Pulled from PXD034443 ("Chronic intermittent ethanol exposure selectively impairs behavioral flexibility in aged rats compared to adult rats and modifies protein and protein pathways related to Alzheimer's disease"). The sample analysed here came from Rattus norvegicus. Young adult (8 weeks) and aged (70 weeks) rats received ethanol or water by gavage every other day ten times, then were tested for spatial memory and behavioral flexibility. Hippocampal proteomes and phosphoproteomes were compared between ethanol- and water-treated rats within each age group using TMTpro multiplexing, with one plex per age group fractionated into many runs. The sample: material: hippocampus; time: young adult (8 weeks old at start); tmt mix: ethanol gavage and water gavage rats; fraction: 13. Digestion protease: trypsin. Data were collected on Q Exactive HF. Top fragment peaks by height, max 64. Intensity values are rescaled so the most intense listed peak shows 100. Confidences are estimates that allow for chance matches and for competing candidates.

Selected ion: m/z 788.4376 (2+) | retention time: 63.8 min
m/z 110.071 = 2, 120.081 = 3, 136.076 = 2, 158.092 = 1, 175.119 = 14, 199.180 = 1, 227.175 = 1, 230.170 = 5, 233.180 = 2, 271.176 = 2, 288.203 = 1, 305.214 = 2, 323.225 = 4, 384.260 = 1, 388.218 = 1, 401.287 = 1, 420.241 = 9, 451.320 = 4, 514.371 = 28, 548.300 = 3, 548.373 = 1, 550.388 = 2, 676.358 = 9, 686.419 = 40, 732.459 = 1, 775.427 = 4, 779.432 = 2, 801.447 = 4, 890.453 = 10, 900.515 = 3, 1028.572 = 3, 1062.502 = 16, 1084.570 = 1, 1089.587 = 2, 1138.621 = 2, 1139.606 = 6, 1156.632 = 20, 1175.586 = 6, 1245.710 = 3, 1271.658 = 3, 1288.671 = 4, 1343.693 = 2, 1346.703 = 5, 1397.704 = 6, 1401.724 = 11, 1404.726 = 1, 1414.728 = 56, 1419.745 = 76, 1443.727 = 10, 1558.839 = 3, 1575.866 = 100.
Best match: (tmtpro)-DQQVDGDLLLR [high]
Elemental formula: C61[13C]7H115N17[15N]2O23 | Monoisotopic mass: 1574.8589 Da | Error: +1.1 ppm | Explained intensity: 58% | Backbone bonds with an ion: 9 of 10 | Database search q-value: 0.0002 | Order not fixed by the main ion series: G6-D7
Explained peaks: y1 +R (175.119), y2 +L (288.203), y3 +L (401.287), y4 +L (514.371), y6 +GD (686.419), y7 +D (801.447), y8 +V (900.515), y9 +Q (1028.572), y10 +Q (1156.632), b1 +(tmtpro)-D (420.241), b2 +Q (548.300), b3 +Q (676.358), b4 +V (775.427), b5 +D (890.453), b7 +GD (1062.502), b8 +L (1175.586), b9 +L (1288.671), y1-NH3 (158.092), y2-NH3 (271.176), y3-NH3 (384.260), y10-H2O (1138.621), y10-NH3 (1139.606), precursor-H2O^2 (779.432), precursor (1575.866), intact tag (305.214)